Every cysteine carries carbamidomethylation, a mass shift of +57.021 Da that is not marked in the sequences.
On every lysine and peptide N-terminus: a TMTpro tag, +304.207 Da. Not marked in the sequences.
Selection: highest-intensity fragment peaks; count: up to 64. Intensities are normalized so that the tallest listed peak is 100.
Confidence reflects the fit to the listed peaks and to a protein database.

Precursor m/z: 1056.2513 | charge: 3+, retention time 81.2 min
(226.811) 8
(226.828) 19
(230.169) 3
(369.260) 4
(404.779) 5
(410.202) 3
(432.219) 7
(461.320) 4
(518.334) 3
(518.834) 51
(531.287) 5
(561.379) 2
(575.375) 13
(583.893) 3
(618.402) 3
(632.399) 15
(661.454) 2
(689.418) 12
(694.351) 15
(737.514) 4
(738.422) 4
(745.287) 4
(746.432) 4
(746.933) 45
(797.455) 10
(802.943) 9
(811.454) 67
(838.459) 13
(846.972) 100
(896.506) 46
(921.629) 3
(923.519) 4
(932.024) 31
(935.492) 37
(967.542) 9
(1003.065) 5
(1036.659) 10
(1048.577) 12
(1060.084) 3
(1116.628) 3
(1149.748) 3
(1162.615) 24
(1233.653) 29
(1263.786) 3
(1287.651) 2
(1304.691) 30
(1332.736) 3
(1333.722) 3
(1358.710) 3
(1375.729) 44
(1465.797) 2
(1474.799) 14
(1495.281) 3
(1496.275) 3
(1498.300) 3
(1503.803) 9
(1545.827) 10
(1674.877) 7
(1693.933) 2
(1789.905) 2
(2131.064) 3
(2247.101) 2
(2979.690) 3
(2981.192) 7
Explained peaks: 432.219 is y3 +QER, 531.287 is y4 +V, 694.351 is y5 +Y, 935.492 is y8 +GAI, 1048.577 is y9 +L, 1162.615 is y10 +N, 1233.653 is y11 +A, 1304.691 is y12 +A, 1375.729 is y13 +A, 1474.799 is y14 +V, 1545.827 is y15 +A, 1674.877 is y16 +E, 1789.905 is y17 +D, 2131.064 is y20 +INN, 737.514 is b1 +K, 369.260 is b1++, 404.779 is b2++ +A, 921.629 is b3 +L, 461.320 is b3++, 1036.659 is b4 +D, 518.834 is b4++, 1149.748 is b5 +I, 575.375 is b5++, 1263.786 is b6 +N, 632.399 is b6++, 689.418 is b7++ +N, 746.933 is b8++ +D, 811.454 is b9++ +E, 846.972 is b10++ +A, 896.506 is b11++ +V, 932.024 is b12++ +A, 967.542 is b13++ +A, 1003.065 is b14++ +A, 1060.084 is b15++ +N, 1116.628 is b16++ +L, 1358.710 is y13-NH3, 738.422 is b8-NH3++, 802.943 is b9-NH3++, 838.459 is b10-NH3++, 923.519 is b12-NH3++
Peptide call: KALDINNDEAVAAANLGAIYVQER
P(correct): 99%
Next best: nothing close
Formula: C126[13C]14H230N34[15N]4O44; Precursor mass error: +1.3 ppm; Explained intensity: 87%; Bonds covered: 19 of 23; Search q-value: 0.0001; Order taken from the database: G17-I19, Q22-R24

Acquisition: Biological source: Bdellovibrio bacteriovorus HD100. Sample conditions: strain: HD100 and K-12 MG1655; material: cell pellet; genotype: wild type; medium: Ca/HEPES buffer. Protease used: trypsin. MS instrument: Orbitrap Fusion Lumos.